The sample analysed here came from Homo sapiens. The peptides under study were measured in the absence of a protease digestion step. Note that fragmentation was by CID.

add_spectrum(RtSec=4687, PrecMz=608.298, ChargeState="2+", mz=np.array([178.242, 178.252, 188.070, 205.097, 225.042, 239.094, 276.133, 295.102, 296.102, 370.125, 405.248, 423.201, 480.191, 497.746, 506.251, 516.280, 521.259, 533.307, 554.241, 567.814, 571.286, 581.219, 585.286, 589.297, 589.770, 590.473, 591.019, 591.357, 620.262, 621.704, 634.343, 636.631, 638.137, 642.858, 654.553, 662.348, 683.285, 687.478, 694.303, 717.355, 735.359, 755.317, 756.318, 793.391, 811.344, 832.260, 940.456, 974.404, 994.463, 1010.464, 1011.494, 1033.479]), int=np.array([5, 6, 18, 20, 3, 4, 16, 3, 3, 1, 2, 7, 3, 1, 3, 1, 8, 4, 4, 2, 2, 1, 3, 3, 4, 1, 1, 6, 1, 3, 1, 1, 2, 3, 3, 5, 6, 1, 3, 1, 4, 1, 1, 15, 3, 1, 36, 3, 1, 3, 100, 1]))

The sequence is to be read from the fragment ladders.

For the precursor at m/z 608.298 in charge state 2+, the neutral mass is 1214.581 Da.

y series, read from the C-terminus, starting from water plus a proton (19.018):
y1 205.097: +186.079 = W
y2 276.133: +71.036 = A
y3 423.201: +147.068 = F
y4 554.241: +131.040 = M
y5 683.285: +129.044 = E
y6 811.344: +128.059 = Q
y7 974.404: +163.060 = Y
From the last y ion to the intact peptide (MH+): 241.18 = perhaps K + L/I (order unknown)

Starting from a proton (1.007), the b series reads from the N-terminus:
b(n) 405.248: +404.241 = an unread stretch
b(n) 533.307: +128.059 = Q
b(n) 662.348: +129.041 = E
b(n) 793.391: +131.043 = M
b(n) 940.456: +147.065 = F
b(n) 1011.494: +71.038 = A
Delta mass, final b ion to full peptide (MH+ minus water): 186.08 = W

So far the sequence reads [241.18 Da]YQEMFAW, with masses in place of the unread parts.

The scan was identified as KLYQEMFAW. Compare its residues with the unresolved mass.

241.18: KL, 241.179 by calculation
Peptide mass: 1214.579 Da (calculated).

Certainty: almost certain, 99%
Fragment ions:
- 205.10: y1
- 276.13: y2
- 405.25: b3
- 423.20: y3
- 506.25: b8++
- 516.28: b4-NH3
- 533.31: b4
- 554.24: y4
- 662.35: b5
- 683.29: y5
- 793.39: b6
- 811.34: y6
- 940.46: b7
- 974.40: y7
- 994.46: b8-NH3
- 1011.49: b8